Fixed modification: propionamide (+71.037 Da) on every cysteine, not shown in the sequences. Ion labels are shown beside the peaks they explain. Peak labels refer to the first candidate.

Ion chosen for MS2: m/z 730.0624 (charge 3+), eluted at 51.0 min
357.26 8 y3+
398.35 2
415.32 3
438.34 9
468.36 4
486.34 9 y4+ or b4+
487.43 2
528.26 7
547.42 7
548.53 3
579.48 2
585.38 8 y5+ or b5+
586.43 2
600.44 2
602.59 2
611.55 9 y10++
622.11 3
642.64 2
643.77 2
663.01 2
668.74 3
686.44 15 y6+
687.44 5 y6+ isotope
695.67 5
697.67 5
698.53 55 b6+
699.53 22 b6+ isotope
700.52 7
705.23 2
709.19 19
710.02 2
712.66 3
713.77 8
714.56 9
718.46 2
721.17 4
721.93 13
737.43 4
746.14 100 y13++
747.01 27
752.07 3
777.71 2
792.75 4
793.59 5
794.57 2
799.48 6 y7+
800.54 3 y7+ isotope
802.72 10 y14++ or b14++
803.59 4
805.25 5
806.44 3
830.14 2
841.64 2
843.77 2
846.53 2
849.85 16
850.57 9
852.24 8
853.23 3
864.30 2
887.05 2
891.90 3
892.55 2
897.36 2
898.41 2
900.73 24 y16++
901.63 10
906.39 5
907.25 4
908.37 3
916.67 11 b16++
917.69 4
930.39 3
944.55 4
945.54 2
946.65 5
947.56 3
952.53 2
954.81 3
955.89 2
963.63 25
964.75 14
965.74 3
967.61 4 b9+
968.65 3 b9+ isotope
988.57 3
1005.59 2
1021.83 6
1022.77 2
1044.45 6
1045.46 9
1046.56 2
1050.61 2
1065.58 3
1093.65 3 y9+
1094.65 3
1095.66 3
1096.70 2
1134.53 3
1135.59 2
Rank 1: FLKPVIPGDQM(+15.99)M(+15.99)ITVEPIK
Probability correct: 0.99
PTMs: oxidation on M11 and oxidation on M12
Molecular formula: C100H166N22O28S2
Monoisotopic mass: 2187.1683 Da
Matched intensity: 43%
Backbone bonds with an ion: 7 of 18
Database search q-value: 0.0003

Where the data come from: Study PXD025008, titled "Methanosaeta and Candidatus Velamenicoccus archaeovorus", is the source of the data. Conditions of this sample: run type: fraction series; organism: Methanosaeta and Candidatus Velamenicoccus archaeovorus (enrichment culture); material: cells; medium: methanogenic medium with limonene as carbon source; extract: 10 000 S pellet (10kS cells); fraction: gel slice 10. Proteolytic enzyme: trypsin. How were the spectra acquired? On LTQ Orbitrap Velos, using CID. Low-resolution MS/MS; allow 0.5 m/z on fragment masses.